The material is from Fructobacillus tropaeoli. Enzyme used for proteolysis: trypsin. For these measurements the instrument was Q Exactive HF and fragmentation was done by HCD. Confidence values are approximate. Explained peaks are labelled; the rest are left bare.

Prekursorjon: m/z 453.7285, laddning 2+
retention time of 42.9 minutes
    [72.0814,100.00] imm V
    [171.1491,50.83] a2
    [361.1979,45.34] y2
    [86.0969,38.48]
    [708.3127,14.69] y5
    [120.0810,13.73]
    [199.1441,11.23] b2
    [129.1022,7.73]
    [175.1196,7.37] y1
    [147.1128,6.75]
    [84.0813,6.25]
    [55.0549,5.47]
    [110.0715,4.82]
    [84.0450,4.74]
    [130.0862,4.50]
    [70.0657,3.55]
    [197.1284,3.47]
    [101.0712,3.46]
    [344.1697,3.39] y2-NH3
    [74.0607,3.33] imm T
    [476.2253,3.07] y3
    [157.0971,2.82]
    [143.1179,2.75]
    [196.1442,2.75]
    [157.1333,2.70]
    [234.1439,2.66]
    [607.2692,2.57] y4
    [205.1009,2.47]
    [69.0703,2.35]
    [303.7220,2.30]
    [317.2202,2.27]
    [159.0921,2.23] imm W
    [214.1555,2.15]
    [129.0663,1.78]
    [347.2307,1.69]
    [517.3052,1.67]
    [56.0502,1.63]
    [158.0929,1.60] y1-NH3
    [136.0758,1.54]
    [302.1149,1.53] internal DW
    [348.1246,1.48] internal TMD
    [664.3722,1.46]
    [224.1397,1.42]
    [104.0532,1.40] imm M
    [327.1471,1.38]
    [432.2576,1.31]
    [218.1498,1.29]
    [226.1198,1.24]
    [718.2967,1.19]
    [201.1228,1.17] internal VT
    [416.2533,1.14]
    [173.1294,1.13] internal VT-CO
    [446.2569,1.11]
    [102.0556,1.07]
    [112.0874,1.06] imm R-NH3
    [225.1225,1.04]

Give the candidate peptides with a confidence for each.
1) VVTMDWR 0.99

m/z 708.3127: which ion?
Peak at m/z 708.3127, assigned y5: the last 5 residues (TMDWR), charge 1+.